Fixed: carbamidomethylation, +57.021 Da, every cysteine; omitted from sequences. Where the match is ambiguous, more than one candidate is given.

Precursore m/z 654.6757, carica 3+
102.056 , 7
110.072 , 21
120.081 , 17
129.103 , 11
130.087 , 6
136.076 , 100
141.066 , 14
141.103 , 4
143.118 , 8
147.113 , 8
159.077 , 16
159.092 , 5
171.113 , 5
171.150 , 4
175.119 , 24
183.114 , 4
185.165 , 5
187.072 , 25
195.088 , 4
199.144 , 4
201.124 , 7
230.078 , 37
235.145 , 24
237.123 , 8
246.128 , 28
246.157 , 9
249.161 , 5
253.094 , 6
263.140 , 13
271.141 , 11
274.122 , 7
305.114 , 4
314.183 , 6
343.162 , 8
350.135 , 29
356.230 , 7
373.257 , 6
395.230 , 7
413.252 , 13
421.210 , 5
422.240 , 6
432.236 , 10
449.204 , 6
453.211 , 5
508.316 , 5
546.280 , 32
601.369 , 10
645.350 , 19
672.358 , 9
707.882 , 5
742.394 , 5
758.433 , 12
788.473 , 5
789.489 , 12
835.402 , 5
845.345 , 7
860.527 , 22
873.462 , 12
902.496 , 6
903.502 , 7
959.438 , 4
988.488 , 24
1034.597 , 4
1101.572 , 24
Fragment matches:
- 102.06: immonium E
- 136.08: immonium Y
- 143.12: internal VA-CO
- 159.08: a2
- 159.09: immonium W
- 171.11: internal VA
- 171.15: internal VV-CO
- 175.12: y1
- 187.07: b2
- 199.14: internal VV
- 235.15: internal YV-CO
- 246.16: y2
- 263.14: internal YV
- 314.18: internal AK[+114.0429]
- 350.14: b3
- 356.23: internal K[+114.0429]L
- 413.25: internal VAK[+114.0429]
- 421.21: a4
- 432.24: y3
- 449.20: b4
- 546.28: y4
- 645.35: y5
- 672.36: y10++
- 707.88: y11++
- 758.43: y6
- 873.46: y7
- 988.49: y8
- 1101.57: y9
Candidate: GEYVVAK[+114.0429]LDDLVNWAR
Probability: 99%
Also possible: none
PTMs: a diglycine remnant of ubiquitin on K7
Theoretical neutral mass: 1961.0007 Da
Intensity explained: 58%
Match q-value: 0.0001
Taxon: Homo sapiens
Order taken from the database: G1-E2
Probably mixed in: GHYTEGAELVDSVLDVVR (3+), giving b2 195.09, y3 373.26, y5 601.37, b8 845.35, y8 902.50

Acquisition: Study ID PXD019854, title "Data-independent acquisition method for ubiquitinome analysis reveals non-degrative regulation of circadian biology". Sample: Homo sapiens. Experimental condition: strain: U2OS; material: cells; treatment: MG132 (proteasome inhibitor); dose: 10 µM; time: 4 h; medium: DMEM with 10% fetal bovine serum; extract: diGly (K-ε-GG) antibody enrichment; fraction: pool P1. Digest: trypsin. The instrument was Q Exactive, and the fragmentation method was HCD.